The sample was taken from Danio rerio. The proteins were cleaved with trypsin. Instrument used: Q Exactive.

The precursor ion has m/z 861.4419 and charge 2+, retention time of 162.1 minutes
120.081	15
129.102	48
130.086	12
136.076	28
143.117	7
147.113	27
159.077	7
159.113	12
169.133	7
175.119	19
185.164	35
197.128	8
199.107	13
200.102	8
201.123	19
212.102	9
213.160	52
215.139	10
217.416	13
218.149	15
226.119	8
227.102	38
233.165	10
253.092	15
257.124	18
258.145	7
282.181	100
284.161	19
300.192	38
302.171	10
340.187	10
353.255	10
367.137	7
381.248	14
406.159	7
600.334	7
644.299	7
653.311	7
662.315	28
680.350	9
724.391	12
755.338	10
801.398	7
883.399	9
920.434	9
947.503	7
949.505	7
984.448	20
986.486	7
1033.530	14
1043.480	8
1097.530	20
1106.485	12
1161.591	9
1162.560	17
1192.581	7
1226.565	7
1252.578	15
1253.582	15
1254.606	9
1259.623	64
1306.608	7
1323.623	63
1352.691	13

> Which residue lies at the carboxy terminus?
K (lysine).

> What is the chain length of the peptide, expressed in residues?
A total of 15 residues.

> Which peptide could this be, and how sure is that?
- VLSVPELTQQM(+15.99)FDAK (99%)

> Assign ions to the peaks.
* 120.081 = immonium F
* 129.102 = y1-18
* 130.086 = y1-17
* 147.113 = y1
* 169.133 = internal-VP-28
* 185.164 = a2
* 197.128 = internal-VP
* 199.107 = internal-PE-28
* 201.123 = y2-17
* 213.160 = b2
* 215.139 = internal-LT
* 218.149 = y2
* 227.102 = internal-PE
* 257.124 = internal-QQ
* 282.181 = b3-18
* 284.161 = internal-SVP
* 300.192 = b3
* 340.187 = internal-PEL
* 381.248 = b4-18
* 653.311 = y11-18^2+
* 662.315 = y11^2+
* 755.338 = y6
* 883.399 = y7
* 984.448 = y8
* 1033.530 = y9-64
* 1097.530 = y9
* 1226.565 = y10
* 1259.623 = y11-64
* 1306.608 = y11-17
* 1323.623 = y11

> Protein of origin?
Tubulin beta chain (wu:fj33a08, Q6PE34), residues 283 to 297 (shared; other genes: 1).

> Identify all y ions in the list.
y1, y2, y6, y7, y8, y9, y10 and y11.

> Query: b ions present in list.
b2 and b3.